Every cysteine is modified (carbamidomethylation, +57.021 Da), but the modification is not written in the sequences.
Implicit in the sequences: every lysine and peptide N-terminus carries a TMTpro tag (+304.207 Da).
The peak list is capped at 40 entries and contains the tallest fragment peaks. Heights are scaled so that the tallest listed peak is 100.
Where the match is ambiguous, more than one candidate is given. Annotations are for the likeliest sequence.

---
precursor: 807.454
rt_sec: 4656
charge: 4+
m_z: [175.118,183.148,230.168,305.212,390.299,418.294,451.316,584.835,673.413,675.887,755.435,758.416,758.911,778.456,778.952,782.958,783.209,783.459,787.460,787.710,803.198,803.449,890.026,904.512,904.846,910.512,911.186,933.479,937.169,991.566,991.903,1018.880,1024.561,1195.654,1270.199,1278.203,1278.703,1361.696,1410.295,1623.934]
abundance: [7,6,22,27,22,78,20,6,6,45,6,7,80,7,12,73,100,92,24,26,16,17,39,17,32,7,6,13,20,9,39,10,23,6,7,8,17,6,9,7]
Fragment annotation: 783.209 precursor-H3PO4^4 isotope | 783.459 precursor-H3PO4^4 2nd isotope | 418.294 b1 | 782.958 precursor-H3PO4^4 | 675.887 b12-H3PO4^2 | 890.026 y10^2 | 305.212 cleaved tag | 390.299 a1 | 937.169 y21^3 | 451.316 y1 | 803.449 precursor-NH3^4 isotope | 803.198 precursor-NH3^4 | 673.413 b4 | 584.835 b10^2
Top candidate: IPGTPGAGGRLS[Phospho]PENNQVLTKK
Confidence: very likely, 90%
Mods: phosphorylation on S12; Calculated mass: 3225.8056 Da; Share of listed intensity explained: 58%; Bonds covered: 5 of 21; Residues whose order the peaks leave open: P2-T4, P5-R10, L11-S12, P13-K21

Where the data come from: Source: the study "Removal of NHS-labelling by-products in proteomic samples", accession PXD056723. Species in the dataset: Homo sapiens and Bos taurus. The sample: strain: Expi293; material: cell line tryptic peptides; treatment: pooled quench conditions; extract: phosphopeptide enriched (Zr IMAC); pooled channels: Tris, hydroxylamine, methylamine quench. Digestion protease: trypsin. The instrument was Orbitrap Ascend, and the fragmentation method was HCD.